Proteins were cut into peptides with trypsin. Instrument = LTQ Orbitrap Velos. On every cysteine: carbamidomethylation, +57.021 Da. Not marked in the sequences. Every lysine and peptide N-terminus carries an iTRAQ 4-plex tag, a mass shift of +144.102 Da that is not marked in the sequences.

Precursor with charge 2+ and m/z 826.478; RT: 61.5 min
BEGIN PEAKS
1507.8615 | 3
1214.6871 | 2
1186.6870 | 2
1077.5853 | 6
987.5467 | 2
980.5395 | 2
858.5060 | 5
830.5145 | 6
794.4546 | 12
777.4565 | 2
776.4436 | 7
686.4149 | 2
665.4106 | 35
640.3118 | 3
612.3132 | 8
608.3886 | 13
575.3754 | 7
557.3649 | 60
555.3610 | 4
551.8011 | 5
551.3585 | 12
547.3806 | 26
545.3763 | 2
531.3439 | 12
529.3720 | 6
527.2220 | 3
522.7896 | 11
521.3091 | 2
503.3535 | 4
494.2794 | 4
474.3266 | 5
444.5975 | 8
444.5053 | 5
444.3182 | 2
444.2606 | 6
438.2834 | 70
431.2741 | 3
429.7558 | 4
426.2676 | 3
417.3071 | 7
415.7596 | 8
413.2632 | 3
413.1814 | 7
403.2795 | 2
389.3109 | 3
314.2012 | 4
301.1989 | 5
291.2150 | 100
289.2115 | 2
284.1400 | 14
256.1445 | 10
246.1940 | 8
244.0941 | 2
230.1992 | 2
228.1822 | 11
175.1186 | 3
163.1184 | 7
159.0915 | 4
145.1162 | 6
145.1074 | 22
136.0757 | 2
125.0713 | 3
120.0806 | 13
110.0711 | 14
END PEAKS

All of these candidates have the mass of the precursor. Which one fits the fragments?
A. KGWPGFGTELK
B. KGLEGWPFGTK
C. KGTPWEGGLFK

It's C: KGTPWEGGLFK. The matched b and y ions number 3 for A, 3 for B and 16 for C.

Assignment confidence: 99%
Explained peaks:
120.0806 imm(F)
145.1074 intact tag
159.0915 imm(W)
244.0941 int(EGG)
256.1445 int(PW-CO)
284.1400 int(PW)
291.2150 y1
389.3109 a1
413.1814 int(PWE)
417.3071 b1
429.7558 b5++
438.2834 y2
474.3266 b2
494.2794 b6++
522.7896 b7++
527.2220 int(PWEGG)
547.3806 a3
557.3649 b3-H2O
575.3754 b3
608.3886 y4
640.3118 int(PWEGGL)
665.4106 y5
776.4436 y6-H2O
777.4565 y6-H2O isotope
794.4546 y6
830.5145 a5
858.5060 b5
980.5395 y7
987.5467 b6
1077.5853 y8
1186.6870 a9
1214.6871 b9